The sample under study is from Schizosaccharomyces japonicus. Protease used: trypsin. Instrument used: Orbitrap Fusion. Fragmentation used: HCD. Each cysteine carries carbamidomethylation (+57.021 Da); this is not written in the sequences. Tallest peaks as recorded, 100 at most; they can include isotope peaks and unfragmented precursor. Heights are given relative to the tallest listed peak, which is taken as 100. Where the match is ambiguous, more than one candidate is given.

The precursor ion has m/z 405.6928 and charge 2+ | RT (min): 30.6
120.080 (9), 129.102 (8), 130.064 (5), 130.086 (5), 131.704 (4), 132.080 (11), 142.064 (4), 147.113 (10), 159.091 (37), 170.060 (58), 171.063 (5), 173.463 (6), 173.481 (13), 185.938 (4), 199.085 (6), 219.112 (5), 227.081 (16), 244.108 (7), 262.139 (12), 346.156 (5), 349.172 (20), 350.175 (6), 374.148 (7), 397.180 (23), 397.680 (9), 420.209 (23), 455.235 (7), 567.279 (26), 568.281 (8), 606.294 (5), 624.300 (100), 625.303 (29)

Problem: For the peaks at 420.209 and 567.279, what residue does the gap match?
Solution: With a residue mass of 147.068, phenylalanine (F) matches the gap of 147.070.

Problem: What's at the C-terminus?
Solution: Lysine [K].

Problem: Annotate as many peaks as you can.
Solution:
147.113 → y(1)
262.139 → y(2)
349.172 → y(3)
420.209 → y(4)
567.279 → y(5)
624.300 → y(6)
244.108 → b(2)
129.102 → y(1)-H2O
130.086 → y(1)-NH3
606.294 → y(6)-H2O
397.180 → prec-NH3 2+
219.112 → FA internal
120.080 → imm. F
159.091 → imm. W
350.175 → y(3) iso1
397.680 → prec-NH3 2+ iso1
568.281 → y(5) iso1
625.303 → y(6) iso1

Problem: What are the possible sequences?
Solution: WGFASDK (secure)